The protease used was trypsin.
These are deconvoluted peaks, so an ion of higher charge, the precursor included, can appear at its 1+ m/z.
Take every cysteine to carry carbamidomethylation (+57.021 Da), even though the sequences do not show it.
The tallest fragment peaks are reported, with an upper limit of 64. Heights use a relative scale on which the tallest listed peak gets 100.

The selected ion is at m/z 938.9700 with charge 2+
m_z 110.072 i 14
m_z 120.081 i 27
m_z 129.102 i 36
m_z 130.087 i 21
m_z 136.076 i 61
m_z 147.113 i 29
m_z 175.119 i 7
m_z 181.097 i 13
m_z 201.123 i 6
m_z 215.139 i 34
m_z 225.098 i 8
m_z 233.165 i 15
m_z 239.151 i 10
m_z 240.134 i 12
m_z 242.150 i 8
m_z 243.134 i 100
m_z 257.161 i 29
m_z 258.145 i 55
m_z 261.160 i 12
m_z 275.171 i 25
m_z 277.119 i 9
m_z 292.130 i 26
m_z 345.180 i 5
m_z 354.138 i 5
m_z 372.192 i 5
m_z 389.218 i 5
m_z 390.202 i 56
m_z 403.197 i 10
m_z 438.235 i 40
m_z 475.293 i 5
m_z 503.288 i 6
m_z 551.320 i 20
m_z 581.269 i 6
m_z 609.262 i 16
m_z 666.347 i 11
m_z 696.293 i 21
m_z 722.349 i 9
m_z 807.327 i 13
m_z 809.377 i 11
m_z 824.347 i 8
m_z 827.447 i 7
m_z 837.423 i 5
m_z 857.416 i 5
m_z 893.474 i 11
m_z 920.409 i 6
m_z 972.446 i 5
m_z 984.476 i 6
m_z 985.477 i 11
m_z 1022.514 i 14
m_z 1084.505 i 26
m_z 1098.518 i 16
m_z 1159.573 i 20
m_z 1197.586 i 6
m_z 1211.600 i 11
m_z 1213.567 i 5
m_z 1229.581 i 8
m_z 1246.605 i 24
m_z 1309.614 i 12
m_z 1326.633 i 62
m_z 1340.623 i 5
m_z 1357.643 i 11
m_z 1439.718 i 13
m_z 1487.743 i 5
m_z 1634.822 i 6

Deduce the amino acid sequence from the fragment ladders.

A precursor at m/z 938.9700 with charge 2+ means a neutral mass of 1875.925 Da.

y ladder from the C-terminus, baseline water + proton = 19.018:
y1 147.113: +128.095 = K
y2 275.171: +128.058 = Q
y3 438.235: +163.064 = Y
y4 551.320: +113.085 = L/I
y5 666.347: +115.027 = D
y7 893.474: +227.127 = possibly A + R, or L/I + N, or Q + V (order not shown)
y8 1022.514: +129.040 = E
y9 1159.573: +137.059 = H
y10 1246.605: +87.032 = S
y12 1487.743: +241.138 = possibly L/I + Q (order not shown)
y13 1634.822: +147.079 = F
From the final y ion to the full peptide (MH+): 242.11 = possibly E + L/I, or N + Q (order not shown)

b series, read from the N-terminus, beginning at a proton (1.007):
b2 243.134: +242.127 = possibly E + L/I, or K + N (order not shown)
b3 390.202: +147.068 = F
b4 503.288: +113.086 = L/I
b ion 984.476: +481.188 = a gap of unknown composition
b ion 1098.518: +114.042 = N
b ion 1211.600: +113.082 = L/I
b ion 1326.633: +115.033 = D
b ion 1439.718: +113.085 = L/I
Last b ion to whole peptide (MH+, less water): 419.20 = a gap of unknown composition

From b 503.288, y 1246.605 and the neutral mass: 128.05 = Q

So far the sequence reads {242.127}FLQSHENLDLYQK, with masses in place of the unread parts. Any L could be I.

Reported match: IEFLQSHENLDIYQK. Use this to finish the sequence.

242.127: IE, 242.127 by calculation
The peptide's calculated mass is 1875.937 Da.

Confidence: 90%
Ions assigned: 110.072 -> H immonium | 120.081 -> F immonium | 129.102 -> y1-H2O | 130.087 -> y1-NH3 | 136.076 -> Y immonium | 147.113 -> y1 | 215.139 -> a2 | 225.098 -> int SH | 233.165 -> int FL-CO | 242.150 -> int LQ | 243.134 -> b2 | 257.161 -> y2-H2O | 258.145 -> y2-NH3 | 261.160 -> int FL | 275.171 -> y2 | 277.119 -> int EF | 292.130 -> int YQ | 354.138 -> int SHE | 372.192 -> b3-H2O | 389.218 -> int FLQ | 390.202 -> b3 | 438.235 -> y3 | 475.293 -> a4 | 503.288 -> b4 | 551.320 -> y4 | 666.347 -> y5 | 837.423 -> b7-H2O | 857.416 -> b14-NH3++ | 893.474 -> y7 | 984.476 -> b8 | 1022.514 -> y8 | 1098.518 -> b9 | 1159.573 -> y9 | 1211.600 -> b10 | 1229.581 -> y10-NH3 | 1246.605 -> y10 | 1309.614 -> b11-NH3 | 1326.633 -> b11 | 1357.643 -> y11-NH3 | 1439.718 -> b12 | 1487.743 -> y12 | 1634.822 -> y13